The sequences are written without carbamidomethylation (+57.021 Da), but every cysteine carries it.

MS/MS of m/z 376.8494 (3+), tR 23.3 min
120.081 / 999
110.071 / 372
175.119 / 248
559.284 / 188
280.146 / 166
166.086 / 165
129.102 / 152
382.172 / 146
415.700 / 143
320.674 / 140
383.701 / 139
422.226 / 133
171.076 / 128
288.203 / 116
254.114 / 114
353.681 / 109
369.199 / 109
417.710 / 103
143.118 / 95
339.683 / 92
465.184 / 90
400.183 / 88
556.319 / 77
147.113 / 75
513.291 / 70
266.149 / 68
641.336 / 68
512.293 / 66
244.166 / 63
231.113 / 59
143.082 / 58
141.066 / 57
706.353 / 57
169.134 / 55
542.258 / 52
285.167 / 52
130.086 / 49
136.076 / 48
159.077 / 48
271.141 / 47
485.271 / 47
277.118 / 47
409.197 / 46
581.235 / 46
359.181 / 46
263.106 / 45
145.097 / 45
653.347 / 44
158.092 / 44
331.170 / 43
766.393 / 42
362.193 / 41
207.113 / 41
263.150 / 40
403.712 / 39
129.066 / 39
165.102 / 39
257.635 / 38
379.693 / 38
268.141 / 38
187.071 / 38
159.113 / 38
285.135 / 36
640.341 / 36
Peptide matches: {"QRHHFQEF": "secure, 99%"}
Mods: none
Elemental formula: C51H69N17O13
Mass error: +0.3 ppm
Neutral mass: 1127.526 Da
Cleavage: one end was not made by the enzyme
Order not fixed by the main ion series: Q1-R2
Assignments:
120.081 / 999 "F immonium"
110.071 / 372 "H immonium"
175.119 / 248 "unassigned"
559.284 / 188 "b(4)"
280.146 / 166 "b(4)^2+"
166.086 / 165 "y(1)"
129.102 / 152 "unassigned"
382.172 / 146 "unassigned"
415.700 / 143 "unassigned"
320.674 / 140 "unassigned"
383.701 / 139 "unassigned"
422.226 / 133 "b(3)"
171.076 / 128 "unassigned"
288.203 / 116 "unassigned"
254.114 / 114 "unassigned"
353.681 / 109 "b(5)^2+"
369.199 / 109 "unassigned"
417.710 / 103 "b(6)^2+"
143.118 / 95 "unassigned"
339.683 / 92 "unassigned"
465.184 / 90 "unassigned"
400.183 / 88 "unassigned"
556.319 / 77 "unassigned"
147.113 / 75 "unassigned"
513.291 / 70 "unassigned"
266.149 / 68 "unassigned"
641.336 / 68 "unassigned"
512.293 / 66 "unassigned"
244.166 / 63 "unassigned"
231.113 / 59 "unassigned"
143.082 / 58 "unassigned"
141.066 / 57 "unassigned"
706.353 / 57 "b(5)"
169.134 / 55 "unassigned"
542.258 / 52 "b(4)-17"
285.167 / 52 "b(2)"
130.086 / 49 "unassigned"
136.076 / 48 "unassigned"
159.077 / 48 "unassigned"
271.141 / 47 "b(4)-18^2+"
485.271 / 47 "unassigned"
277.118 / 47 "y(2)-18"
409.197 / 46 "b(6)-17^2+"
581.235 / 46 "unassigned"
359.181 / 46 "unassigned"
263.106 / 45 "unassigned"
145.097 / 45 "unassigned"
653.347 / 44 "unassigned"
158.092 / 44 "unassigned"
331.170 / 43 "unassigned"
766.393 / 42 "unassigned"
362.193 / 41 "unassigned"
207.113 / 41 "unassigned"
263.150 / 40 "unassigned"
403.712 / 39 "unassigned"
129.066 / 39 "unassigned"
165.102 / 39 "unassigned"
257.635 / 38 "unassigned"
379.693 / 38 "unassigned"
268.141 / 38 "b(2)-17"
187.071 / 38 "unassigned"
159.113 / 38 "unassigned"
285.135 / 36 "internal HF"
640.341 / 36 "unassigned"

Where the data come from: Species sampled: Homo sapiens. The proteins had been digested by trypsin. The peptide ions were fragmented by HCD; the mass spectrometer was Orbitrap Fusion Lumos.